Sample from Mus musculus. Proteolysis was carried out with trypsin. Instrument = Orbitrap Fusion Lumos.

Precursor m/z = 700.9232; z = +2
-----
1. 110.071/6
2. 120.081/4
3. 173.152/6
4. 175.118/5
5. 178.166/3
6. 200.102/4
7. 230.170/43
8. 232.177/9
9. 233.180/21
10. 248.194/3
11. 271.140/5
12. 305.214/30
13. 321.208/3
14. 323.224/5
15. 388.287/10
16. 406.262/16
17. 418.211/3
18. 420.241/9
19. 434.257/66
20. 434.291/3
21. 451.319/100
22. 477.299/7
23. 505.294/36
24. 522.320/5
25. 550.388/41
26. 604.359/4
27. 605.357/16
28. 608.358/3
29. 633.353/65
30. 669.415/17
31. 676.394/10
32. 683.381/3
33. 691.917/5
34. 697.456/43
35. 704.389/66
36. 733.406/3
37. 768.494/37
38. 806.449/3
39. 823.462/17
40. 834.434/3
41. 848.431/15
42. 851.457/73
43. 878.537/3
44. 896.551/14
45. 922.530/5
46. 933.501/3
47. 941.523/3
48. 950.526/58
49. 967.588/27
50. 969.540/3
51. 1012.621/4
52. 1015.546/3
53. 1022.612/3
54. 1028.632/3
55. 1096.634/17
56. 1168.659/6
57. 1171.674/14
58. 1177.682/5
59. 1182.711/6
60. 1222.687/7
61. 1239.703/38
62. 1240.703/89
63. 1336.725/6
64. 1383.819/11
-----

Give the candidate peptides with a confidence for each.
[TMTpro]-EAQAFVK[TMTpro]
Certainty: secure

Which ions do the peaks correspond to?
- Imm-F, 120.081
- int AQ, 200.102
- int AQA, 271.140
- tag ion, 305.214
- a_1, 406.262
- int AQAF, 418.211
- b_1, 434.257
- y_1-NH3, 434.291
- y_1, 451.319
- a_2, 477.299
- b_2, 505.294
- y_2, 550.388
- a_3, 605.357
- b_3, 633.353
- a_4, 676.394
- p-H2O++, 691.917
- y_3, 697.456
- b_4, 704.389
- y_4, 768.494
- a_5, 823.462
- b_5-NH3, 834.434
- b_5, 851.457
- y_5, 896.551
- a_6, 922.530
- b_6-NH3, 933.501
- b_6, 950.526
- y_6, 967.588

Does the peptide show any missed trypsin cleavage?
None.